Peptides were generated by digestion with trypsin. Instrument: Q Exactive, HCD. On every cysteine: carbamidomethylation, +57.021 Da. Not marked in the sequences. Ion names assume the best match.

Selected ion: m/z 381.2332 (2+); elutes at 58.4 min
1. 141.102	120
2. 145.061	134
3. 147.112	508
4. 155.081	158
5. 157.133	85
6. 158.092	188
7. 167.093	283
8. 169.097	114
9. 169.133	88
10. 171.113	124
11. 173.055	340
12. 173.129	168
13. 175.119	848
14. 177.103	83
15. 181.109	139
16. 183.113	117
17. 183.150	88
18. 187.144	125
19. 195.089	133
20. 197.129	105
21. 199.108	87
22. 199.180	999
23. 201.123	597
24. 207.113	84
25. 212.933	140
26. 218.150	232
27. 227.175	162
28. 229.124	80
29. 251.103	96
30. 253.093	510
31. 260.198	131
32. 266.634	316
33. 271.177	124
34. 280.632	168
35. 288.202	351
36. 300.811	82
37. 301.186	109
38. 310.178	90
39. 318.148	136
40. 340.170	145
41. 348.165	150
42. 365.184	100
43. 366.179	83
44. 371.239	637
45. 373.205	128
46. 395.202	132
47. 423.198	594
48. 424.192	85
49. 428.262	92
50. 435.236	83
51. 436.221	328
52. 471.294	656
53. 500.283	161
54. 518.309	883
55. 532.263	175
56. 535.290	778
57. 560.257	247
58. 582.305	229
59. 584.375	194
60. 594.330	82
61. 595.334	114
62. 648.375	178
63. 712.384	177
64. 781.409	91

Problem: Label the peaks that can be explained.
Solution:
147.112 → y1 +K
218.150 → y2 +A
365.184 → y3 +M(+15.99)
436.221 → y4 +A
535.290 → y5 +V
648.375 → y6 +I
227.175 → b2 +II
201.123 → y2-NH3
301.186 → y3-CH4SO
471.294 → y5-CH4SO
584.375 → y6-CH4SO
199.180 → a2
318.148 → internal-VAM(+15.99)

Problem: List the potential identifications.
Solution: {"IIVAM(+15.99)AK": 0.99}
Probably co-isolated: HDLGHFM(+15.99)LR [z=3] - y1 175.119, b2 253.093, y2 288.202, b3 366.179, b4 423.198, y3 435.236, b5 560.257, y4 582.305